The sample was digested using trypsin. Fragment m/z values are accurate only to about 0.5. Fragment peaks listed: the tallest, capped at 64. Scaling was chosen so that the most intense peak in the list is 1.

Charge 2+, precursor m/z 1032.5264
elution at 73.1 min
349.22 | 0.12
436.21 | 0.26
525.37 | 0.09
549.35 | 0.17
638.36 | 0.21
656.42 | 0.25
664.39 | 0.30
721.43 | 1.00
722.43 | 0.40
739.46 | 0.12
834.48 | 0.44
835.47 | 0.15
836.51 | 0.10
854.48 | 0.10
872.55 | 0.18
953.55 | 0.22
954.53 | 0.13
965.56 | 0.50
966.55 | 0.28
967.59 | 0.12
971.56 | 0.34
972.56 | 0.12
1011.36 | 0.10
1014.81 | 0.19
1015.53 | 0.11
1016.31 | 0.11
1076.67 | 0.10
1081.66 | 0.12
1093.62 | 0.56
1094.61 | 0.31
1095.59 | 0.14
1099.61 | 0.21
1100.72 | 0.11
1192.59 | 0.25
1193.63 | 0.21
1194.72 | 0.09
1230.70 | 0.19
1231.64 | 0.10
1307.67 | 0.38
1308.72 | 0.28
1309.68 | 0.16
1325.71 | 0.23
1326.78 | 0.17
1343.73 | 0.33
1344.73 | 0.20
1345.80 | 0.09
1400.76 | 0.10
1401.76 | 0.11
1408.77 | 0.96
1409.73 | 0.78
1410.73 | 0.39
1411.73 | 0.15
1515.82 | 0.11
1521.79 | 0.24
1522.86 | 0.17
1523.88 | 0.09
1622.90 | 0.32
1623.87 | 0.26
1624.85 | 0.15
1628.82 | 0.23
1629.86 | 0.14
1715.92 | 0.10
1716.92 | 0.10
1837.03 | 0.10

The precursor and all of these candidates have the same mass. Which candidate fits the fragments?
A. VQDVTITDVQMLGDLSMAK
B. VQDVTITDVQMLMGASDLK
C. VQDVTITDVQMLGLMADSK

VQDVTITDVQMLGDLSMAK, choice A.

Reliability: 99%
Fragment annotation: y3 +MAK at 349.22; y4 +S at 436.21; y5 +L at 549.35; y6 +D at 664.39; y7 +G at 721.43; y8 +L at 834.48; y9 +M at 965.56; y10 +Q at 1093.62; y11 +V at 1192.59; y12 +D at 1307.67; y13 +T at 1408.77; y14 +I at 1521.79; y15 +T at 1622.90; y17 +DV at 1837.03; b6 at 656.42; b8 +TD at 872.55; b9 +V at 971.56; b10 +Q at 1099.61; b11 +M at 1230.70; b12 +L at 1343.73; b13 +G at 1400.76; b14 +D at 1515.82; b15 +L at 1628.82; b16 +S at 1715.92; b5-H2O at 525.37; b6-H2O at 638.36; b7-H2O at 739.46; b8-H2O at 854.48; b9-H2O at 953.55; b10-H2O at 1081.66; b12-H2O at 1325.71; y7 13C at 722.43; y8 13C at 835.47; y9 13C at 966.55; b9 13C at 972.56; y10 13C at 1094.61; b10 13C at 1100.72; y11 13C at 1193.63; b11 13C at 1231.64; y12 13C at 1308.72; b12-H2O 13C at 1326.78; b12 13C at 1344.73; b13 13C at 1401.76; y13 13C at 1409.73; y14 13C at 1522.86; y15 13C at 1623.87; b15 13C at 1629.86; b16 13C at 1716.92